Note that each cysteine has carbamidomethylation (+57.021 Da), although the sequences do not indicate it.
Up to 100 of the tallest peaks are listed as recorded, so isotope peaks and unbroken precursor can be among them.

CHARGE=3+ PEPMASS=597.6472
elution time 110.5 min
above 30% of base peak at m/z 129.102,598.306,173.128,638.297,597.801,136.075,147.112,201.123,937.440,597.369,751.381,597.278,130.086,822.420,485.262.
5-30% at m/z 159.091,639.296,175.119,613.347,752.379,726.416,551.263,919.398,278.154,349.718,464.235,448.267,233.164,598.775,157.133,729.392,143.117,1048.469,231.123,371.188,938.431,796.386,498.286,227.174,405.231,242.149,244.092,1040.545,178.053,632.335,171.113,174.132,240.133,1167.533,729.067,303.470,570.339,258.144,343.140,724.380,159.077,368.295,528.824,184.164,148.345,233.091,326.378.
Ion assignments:
  147.112 y(1) +K
  278.154 y(2) +M
  464.235 y(3) +W
  551.263 y(4) +S
  638.297 y(5) +S
  751.381 y(6) +L
  822.420 y(7) +A
  937.440 y(8) +D
  201.123 b(2) +SL
  613.347 b(5) +KHF
  726.416 b(6) +I
  485.262 b(8)²⁺ +QD
  1040.545 b(9) +A
  129.102 y(1)-H2O
  130.086 y(1)-NH3
  1048.469 y(9)-NH3
  448.267 b(4)-H2O
  173.128 a(2)
  242.149 internal IQ
  244.092 internal QD
  159.091 immonium W
  174.132 a(2) isotope
  639.296 y(5) isotope
  752.379 y(6) isotope
Assignment: SLKHFIQDALSSWMK (confidence 0.99)
Mods: none
Formula: C82H127N21O22S
Calculated mass: 1789.9185 Da
Error: +0.7 ppm
Intensity explained: 51%
Backbone bonds with an ion: 11 of 14
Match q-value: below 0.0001
Organism: Bacillus atrophaeus
Residues the ladder does not order: S1-L2, K3-F5

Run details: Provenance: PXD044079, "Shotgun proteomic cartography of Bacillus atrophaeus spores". Species of origin: Bacillus atrophaeus ATCC 9372. Sample conditions: strain: ATCC 9372; material: spores; extract: SDS-PAGE single band, trypsin digest. The peptides come from proteins digested with trypsin. Spectra from Q Exactive HF.